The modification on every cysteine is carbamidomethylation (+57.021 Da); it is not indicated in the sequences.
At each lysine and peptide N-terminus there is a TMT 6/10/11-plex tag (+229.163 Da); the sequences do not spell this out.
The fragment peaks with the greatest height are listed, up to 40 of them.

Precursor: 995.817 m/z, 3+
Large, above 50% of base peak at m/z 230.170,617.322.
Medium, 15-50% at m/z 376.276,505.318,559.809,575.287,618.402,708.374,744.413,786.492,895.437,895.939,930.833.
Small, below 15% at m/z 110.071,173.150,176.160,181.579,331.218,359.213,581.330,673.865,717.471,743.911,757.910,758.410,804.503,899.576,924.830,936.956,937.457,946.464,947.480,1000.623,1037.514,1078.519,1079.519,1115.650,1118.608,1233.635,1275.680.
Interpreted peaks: 230.170 -> cleaved tag | 331.218 -> a1 | 359.213 -> b1 | 376.276 -> y1 | 505.318 -> y2 | 559.809 -> b6²⁺ | 575.287 -> b3 | 617.322 -> b7²⁺ | 618.402 -> y3 | 673.865 -> b8²⁺ | 708.374 -> b9-H3PO4²⁺ | 717.471 -> y4 | 757.910 -> b10-H3PO4²⁺ | 758.410 -> b10-H3PO4²⁺+i | 786.492 -> y5-H3PO4 | 895.437 -> b12-H3PO4²⁺ | 895.939 -> b12-H3PO4²⁺+i | 899.576 -> y6-H3PO4 | 1000.623 -> y7-H3PO4 | 1115.650 -> y8-H3PO4 | 1118.608 -> b6 | 1233.635 -> b7 | 1275.680 -> y9-H3PO4
Likeliest peptide: ETDKADDIS(ph)VCDTIS(ph)VIEK (confidence 0.90); or ETDKADDIS(ph)VCDT(ph)ISVIEK (confidence 0.05)
The fragments leave the site open.
Modifications: phosphorylation on S9 and phosphorylation on S15; Theoretical neutral mass: 2984.4311 Da; Species: Plasmodium falciparum; Measured neutral mass: 2984.429 Da; Residues the ladder does not order: T2-D3, K4-D6, S9-S15

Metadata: The sample was taken from Plasmodium falciparum 3D7. Saponin-lysed schizont pellets, urea lysis, LysC/trypsin digestion, TMT10plex labelling and pooling, SMOAC (TiO2 then Fe-NTA) phosphopeptide enrichment, basic reversed-phase fractionation; Orbitrap Eclipse with HCD MS2 or SPS-MS3 acquisition. Conditions of this sample: strain: 3D7 DiCre PP7-HA:loxP; material: schizonts (saponin-lysed parasite pellet); medium: RPMI 1640 with Albumax II in human erythrocytes; extract: SMOAC phosphopeptide enrichment, basic reversed-phase fractionation; tmt channels: vehicle (DMSO) vs rapamycin-induced PP7 disruption, 5 each; fraction: fraction 4. The sample was digested using trypsin. How were the spectra acquired? On Orbitrap Eclipse, using HCD.